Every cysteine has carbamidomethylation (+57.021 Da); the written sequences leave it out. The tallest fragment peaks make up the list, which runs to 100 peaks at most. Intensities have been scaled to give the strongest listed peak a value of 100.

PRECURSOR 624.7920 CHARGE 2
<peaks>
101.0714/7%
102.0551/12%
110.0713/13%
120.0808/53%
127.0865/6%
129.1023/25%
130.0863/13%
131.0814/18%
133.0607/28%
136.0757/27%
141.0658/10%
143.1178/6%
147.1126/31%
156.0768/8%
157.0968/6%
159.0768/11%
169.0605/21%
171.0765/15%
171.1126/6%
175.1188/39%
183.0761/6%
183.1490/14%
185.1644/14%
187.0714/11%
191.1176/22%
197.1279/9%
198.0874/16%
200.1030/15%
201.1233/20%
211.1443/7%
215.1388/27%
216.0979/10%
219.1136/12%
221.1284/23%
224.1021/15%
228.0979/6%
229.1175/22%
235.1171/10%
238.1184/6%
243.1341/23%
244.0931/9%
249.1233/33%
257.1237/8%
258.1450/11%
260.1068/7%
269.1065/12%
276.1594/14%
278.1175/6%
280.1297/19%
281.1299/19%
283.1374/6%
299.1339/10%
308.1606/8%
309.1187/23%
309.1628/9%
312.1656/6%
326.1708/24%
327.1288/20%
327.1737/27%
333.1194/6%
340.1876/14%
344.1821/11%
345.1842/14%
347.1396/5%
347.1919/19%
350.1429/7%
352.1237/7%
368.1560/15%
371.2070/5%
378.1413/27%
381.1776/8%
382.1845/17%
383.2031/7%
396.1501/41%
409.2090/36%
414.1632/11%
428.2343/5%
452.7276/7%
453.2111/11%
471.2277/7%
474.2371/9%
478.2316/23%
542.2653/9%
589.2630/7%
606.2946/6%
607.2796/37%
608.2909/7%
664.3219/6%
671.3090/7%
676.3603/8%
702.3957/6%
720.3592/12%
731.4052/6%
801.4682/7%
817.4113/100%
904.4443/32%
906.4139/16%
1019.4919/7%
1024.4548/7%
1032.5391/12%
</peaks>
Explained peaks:
a1: 102.06
y1-H2O: 129.10
y1-NH3: 130.09
y1: 147.11
a2: 159.08
b2-H2O: 169.06
b2: 187.07
a3: 216.10
b3: 244.09
y2-H2O: 258.15
b4-H2O: 327.13
PIE internal: 340.19
y3: 347.19
y7^2+: 409.21
b5-H2O: 414.16
y8^2+: 452.73
PIEM internal: 471.23
y4: 478.23
PIEMA internal: 542.27
y5-H2O: 589.26
y5: 607.28
PIEMAE internal: 671.31
y6: 720.36
y7: 817.41
y8: 904.44
Possible identities: {"EGGTSPIEMAEK": "high"}
Formula: C51H85N13O21S
Share of listed intensity explained: 33%
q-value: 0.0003

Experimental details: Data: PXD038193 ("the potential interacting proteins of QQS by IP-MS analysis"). The sample was taken from Arabidopsis thaliana. Sample conditions: material: anthers; time: flower stage 12-15; genotype: QQS overexpression (35S:QQS-Flag); extract: anti-FLAG immunoprecipitation. Proteins were proteolysed with trypsin. Mass spectrometer: LTQ. Fragmentation method: HCD.